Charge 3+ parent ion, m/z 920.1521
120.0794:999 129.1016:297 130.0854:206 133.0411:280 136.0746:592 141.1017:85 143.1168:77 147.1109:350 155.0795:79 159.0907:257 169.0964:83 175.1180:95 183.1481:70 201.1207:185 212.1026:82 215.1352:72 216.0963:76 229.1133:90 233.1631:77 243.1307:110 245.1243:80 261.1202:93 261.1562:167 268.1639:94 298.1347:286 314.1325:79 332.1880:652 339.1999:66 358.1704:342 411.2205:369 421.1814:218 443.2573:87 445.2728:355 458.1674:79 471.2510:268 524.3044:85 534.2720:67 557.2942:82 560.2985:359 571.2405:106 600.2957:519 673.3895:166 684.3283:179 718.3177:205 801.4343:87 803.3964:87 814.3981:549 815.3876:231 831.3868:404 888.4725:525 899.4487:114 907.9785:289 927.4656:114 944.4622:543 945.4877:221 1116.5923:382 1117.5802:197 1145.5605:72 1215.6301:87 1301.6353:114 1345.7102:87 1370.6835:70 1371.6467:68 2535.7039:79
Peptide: FLC(cam)PAEIIPPYIEVDLSQLDIGQK
Estimated probability: 99%
Elemental formula: C127H200N28O38S; Theoretical neutral mass: 2757.4299 Da; Precursor mass error: +1.7 ppm; Intensity explained: 69%; Bond coverage: 15 of 23; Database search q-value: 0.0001
Annotated peaks:
* 147.1109 = y1
* 332.1880 = y3
* 445.2728 = y4
* 560.2985 = y5
* 673.3895 = y6
* 801.4343 = y7
* 888.4725 = y8
* 1116.5923 = y10
* 1215.6301 = y11
* 907.9785 = y16^2+
* 261.1562 = b2
* 421.1814 = b3
* 718.3177 = b6
* 831.3868 = b7
* 1301.6353 = b11
* 129.1016 = y1-18
* 130.0854 = y1-17
* 899.4487 = y16-17^2+
* 233.1631 = a2
* 141.1017 = internal-PA-28
* 169.0964 = internal-PA
* 201.1207 = internal-LS
* 215.1352 = internal-EI-28
* 216.0963 = internal-SQ
* 243.1307 = internal-EI
* 261.1202 = internal-PY
* 298.1347 = internal-PAE
* 358.1704 = internal-PPY
* 411.2205 = internal-PAEI
* 458.1674 = internal-C(cam)PAE
* 524.3044 = internal-PAEII
* 600.2957 = internal-PPYIE
* 120.0794 = F immonium
* 133.0411 = C(cam) immonium
* 136.0746 = Y immonium

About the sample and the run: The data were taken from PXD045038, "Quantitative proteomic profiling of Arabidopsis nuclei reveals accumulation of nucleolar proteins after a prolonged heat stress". Species: Arabidopsis thaliana. Percoll-gradient nuclei isolation from seedlings; nuclear proteins stacked in SDS-PAGE gel, in-gel trypsin digestion; nanoAcquity nanoLC coupled to Q Exactive Plus, data-dependent acquisition, label-free XIC quantification (Proline). Peptides were produced with trypsin as the protease. The mass spectrometer used for acquisition was Q Exactive Plus.